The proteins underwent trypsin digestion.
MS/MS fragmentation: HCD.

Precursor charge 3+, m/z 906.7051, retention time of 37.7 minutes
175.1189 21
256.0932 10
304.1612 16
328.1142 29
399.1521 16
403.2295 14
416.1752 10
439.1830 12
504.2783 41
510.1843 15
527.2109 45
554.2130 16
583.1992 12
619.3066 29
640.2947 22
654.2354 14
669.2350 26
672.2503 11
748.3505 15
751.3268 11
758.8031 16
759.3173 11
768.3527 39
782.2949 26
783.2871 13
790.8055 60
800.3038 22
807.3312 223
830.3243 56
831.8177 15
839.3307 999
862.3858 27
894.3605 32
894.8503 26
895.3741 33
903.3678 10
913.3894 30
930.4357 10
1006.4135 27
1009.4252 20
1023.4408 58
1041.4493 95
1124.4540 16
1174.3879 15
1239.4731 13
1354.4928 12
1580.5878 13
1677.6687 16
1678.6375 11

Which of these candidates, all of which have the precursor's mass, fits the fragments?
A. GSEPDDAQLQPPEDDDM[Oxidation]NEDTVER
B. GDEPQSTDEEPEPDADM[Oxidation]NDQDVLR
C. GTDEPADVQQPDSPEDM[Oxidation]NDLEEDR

(A)
Totals of matched b and y ions: 20 for A, 4 for B and 8 for C.

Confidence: confident, 99%
Annotated peaks: 175.1189 is y1+, 256.0932 is b3-H2O+, 304.1612 is y2+, 328.1142 is int PDD, 399.1521 is int PDDA, 403.2295 is y3+, 439.1830 is int PPED, 504.2783 is y4+, 527.2109 is int PDDAQ, 554.2130 is y9-NH3++, 583.1992 is b6-H2O+, 619.3066 is y5+, 640.2947 is int PDDAQL, 654.2354 is b7-H2O+, 669.2350 is y11-NH3++, 672.2503 is b7+, 748.3505 is y6+, 758.8031 is y13-CH4SO++, 782.2949 is b8-H2O+, 783.2871 is b8-NH3+, 790.8055 is y13++, 800.3038 is b8+, 807.3312 is y14-CH4SO++, 830.3243 is y14-H2O++, 839.3307 is y14++, 862.3858 is y7+, 894.3605 is y15-H2O++, 894.8503 is y15-NH3++, 895.3741 is b9-H2O+, 903.3678 is y15++, 913.3894 is b9+, 1009.4252 is y8+, 1023.4408 is b10-H2O+, 1041.4493 is b10+, 1124.4540 is y9+, 1239.4731 is y10+, 1354.4928 is y11+, 1580.5878 is y13+, 1677.6687 is y14+